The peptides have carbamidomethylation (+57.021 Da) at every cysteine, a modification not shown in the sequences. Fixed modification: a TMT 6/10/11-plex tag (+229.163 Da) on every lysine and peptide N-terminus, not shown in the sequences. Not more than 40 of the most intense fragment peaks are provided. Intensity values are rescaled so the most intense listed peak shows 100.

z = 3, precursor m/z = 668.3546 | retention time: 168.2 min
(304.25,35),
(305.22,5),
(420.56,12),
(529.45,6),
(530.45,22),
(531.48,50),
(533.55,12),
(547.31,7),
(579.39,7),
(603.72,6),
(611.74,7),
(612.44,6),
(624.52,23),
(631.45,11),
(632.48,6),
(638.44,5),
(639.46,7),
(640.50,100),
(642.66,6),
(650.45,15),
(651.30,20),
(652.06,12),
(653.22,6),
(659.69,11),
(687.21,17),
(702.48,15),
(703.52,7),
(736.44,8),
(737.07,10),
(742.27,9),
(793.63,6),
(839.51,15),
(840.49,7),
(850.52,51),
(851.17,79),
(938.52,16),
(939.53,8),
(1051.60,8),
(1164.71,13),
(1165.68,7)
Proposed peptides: {"AYN[+0.9840]MLDIIHAVIDER": "good"}
Modified residues: deamidation on N3
Theoretical neutral mass: 2002.0397 Da
Precursor error: +1.2 ppm
Matched intensity: 42%
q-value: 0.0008
Source protein: Propionyl-CoA carboxylase beta chain, mitochondrial (Pccb, Q99MN9)
Protein positions: 315-329
Neutral mass: 2002.042 Da
Identified fragments:
850.52,b13^2+
304.25,y2
651.30,b9^2+
687.21,b10^2+
938.52,b6
839.51,y7
702.48,y6
1164.71,b8
420.56,y7^2+
533.55,y9^2+
631.45,y5
736.44,b11^2+
1051.60,b7
939.53,b6 M+1
840.49,y7 M+1
703.52,y6 M+1
1165.68,b8 M+1
579.39,b3
632.48,y5 M+1
638.44,y11-H2O^2+

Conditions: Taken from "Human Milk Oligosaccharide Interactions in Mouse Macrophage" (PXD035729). This one is from Mus musculus. Recorded for this sample: strain: RAW 264.7; material: macrophage cells; extract: streptavidin enrichment of probe-crosslinked proteins. The protease used was trypsin. Fragmented by CID. Expect fragment mass errors of up to 0.5 m/z.